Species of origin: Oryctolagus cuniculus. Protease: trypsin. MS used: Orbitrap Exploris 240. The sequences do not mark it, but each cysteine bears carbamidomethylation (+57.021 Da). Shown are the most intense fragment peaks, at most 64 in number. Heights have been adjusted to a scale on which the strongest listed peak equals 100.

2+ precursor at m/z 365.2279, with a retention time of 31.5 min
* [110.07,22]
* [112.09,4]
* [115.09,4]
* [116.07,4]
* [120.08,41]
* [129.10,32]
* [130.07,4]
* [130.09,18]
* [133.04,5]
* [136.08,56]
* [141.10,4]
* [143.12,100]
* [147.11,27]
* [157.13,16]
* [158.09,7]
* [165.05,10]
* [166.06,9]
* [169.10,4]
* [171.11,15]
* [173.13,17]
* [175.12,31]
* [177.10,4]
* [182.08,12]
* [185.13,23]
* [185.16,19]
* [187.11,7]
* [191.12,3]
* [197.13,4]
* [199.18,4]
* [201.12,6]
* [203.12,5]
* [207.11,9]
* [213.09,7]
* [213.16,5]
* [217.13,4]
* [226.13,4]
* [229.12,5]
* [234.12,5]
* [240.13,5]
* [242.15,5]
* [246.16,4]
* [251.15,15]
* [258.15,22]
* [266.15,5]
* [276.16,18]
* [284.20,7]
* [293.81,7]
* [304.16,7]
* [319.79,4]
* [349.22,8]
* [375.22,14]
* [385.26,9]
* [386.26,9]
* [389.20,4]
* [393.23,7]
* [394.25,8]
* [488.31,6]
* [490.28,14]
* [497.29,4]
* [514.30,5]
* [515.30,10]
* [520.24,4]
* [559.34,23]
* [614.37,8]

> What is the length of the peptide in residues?
Residue count: 7.

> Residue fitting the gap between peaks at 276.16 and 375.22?
Delta = 99.06; match: valine (V) (residue mass 99.07).

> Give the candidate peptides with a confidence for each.
GIALVEK, 98%

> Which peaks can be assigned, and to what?
147.11: y1
276.16: y2
375.22: y3
488.31: y4
559.34: y5
171.11: b2
242.15: b3
129.10: y1-H2O
130.09: y1-NH3
258.15: y2-H2O
143.12: a2
284.20: internal ALV

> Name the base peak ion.
The peak at m/z 143.12 comes from a2, that is, the first 2 residues (GI), charge 1+, minus CO.

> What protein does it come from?
Aldo-keto reductase family 7 like/pseudo (AKR7L, G1SCQ1), residues 252 to 258 (other genes whose proteins hold it: 2).

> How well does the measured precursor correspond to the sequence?
Computed m/z 365.2289, giving -2.7 ppm error.

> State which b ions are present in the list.
b2 and b3.